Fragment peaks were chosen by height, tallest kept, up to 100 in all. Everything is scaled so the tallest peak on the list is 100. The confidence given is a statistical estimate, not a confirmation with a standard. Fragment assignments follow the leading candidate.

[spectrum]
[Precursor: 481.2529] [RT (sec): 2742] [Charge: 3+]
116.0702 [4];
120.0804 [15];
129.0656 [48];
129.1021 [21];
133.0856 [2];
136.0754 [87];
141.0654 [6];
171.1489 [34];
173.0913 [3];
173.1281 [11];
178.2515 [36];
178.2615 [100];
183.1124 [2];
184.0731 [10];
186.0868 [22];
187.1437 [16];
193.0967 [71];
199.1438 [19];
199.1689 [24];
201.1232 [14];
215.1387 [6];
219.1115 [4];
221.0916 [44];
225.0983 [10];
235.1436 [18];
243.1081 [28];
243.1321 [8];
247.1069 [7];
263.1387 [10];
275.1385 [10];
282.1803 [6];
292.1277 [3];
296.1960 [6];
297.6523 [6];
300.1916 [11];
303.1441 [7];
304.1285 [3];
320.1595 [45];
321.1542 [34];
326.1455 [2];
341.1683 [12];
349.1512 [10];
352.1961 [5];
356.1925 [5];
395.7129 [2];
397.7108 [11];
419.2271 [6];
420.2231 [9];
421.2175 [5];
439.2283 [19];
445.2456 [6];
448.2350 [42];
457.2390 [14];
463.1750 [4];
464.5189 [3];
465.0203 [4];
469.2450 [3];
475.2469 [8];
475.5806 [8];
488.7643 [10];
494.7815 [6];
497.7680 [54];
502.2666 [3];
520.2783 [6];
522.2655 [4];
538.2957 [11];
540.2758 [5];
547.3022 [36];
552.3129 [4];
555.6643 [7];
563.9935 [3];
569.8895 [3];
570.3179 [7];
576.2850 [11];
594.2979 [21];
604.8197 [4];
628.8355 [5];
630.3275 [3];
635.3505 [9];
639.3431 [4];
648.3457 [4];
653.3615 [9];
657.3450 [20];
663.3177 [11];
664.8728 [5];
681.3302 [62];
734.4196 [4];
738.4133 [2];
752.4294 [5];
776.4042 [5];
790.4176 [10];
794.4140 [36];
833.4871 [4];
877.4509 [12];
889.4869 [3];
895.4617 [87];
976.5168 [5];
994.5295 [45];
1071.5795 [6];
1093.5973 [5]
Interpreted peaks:
| m/z | ion |
|---|---|
| 243.1081 | y2 |
| 356.1925 | y3 |
| 457.2390 | y4 |
| 594.2979 | y5 |
| 297.6523 | y5²⁺ |
| 681.3302 | y6 |
| 341.1683 | y6²⁺ |
| 794.4140 | y7 |
| 397.7108 | y7²⁺ |
| 895.4617 | y8 |
| 448.2350 | y8²⁺ |
| 994.5295 | y9 |
| 497.7680 | y9²⁺ |
| 1093.5973 | y10 |
| 547.3022 | y10²⁺ |
| 628.8355 | y11²⁺ |
| 657.3450 | y12²⁺ |
| 129.0656 | b2 |
| 186.0868 | b3 |
| 349.1512 | b4 |
| 225.0983 | y2-H2O |
| 439.2283 | y4-H2O |
| 576.2850 | y5-H2O |
| 663.3177 | y6-H2O |
| 776.4042 | y7-H2O |
| 877.4509 | y8-H2O |
| 976.5168 | y9-H2O |
| 488.7643 | y9-H2O²⁺ |
| 538.2957 | y10-H2O²⁺ |
| 630.3275 | b7-H2O |
| 321.1542 | a4 |
| 475.2469 | precursor-H2O³⁺ |
| 475.5806 | precursor-NH3³⁺ |
| 171.1489 | internal VV-CO |
| 173.1281 | internal VT-CO |
| 183.1124 | internal VT-H2O |
| 187.1437 | internal TI-CO |
| 193.0967 | internal GY-CO |
| 199.1438 | internal VV |
| 201.1232 | internal VT |
| 215.1387 | internal TI |
| 221.0916 | internal GY |
| 235.1436 | internal YV-CO |
| 263.1387 | internal YV |
| 282.1803 | internal VVT-H2O |
| 292.1277 | internal AGY |
| 300.1916 | internal VVT |
| 320.1595 | internal GYV |
| 326.1455 | internal SHT |
| 352.1961 | internal HTI |
| 419.2271 | internal GYVV |
| 136.0754 | imm. Y |
Interpretation: GAGYVVTISHTIHS, confident, 99%
Modifications: none
Formula: C64H100N18O20
Explained intensity: 73%
Bonds covered: 11 of 13
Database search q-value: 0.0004
Protein match: VWFA and cache domain-containing protein 1 (CACHD1, Q5VU97)
Taxon: Homo sapiens
Measured neutral mass: 1440.737 Da

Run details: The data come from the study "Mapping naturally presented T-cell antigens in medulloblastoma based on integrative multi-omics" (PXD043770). The sample was obtained from Homo sapiens. Experimental condition: material: brain tumor tissue; clinical group: medulloblastoma; extract: HLA class II immunoprecipitation (Tü39 and L243). Sample preparation did not include digestion with a protease. The spectra come from Orbitrap Fusion Lumos, and fragmentation was by HCD.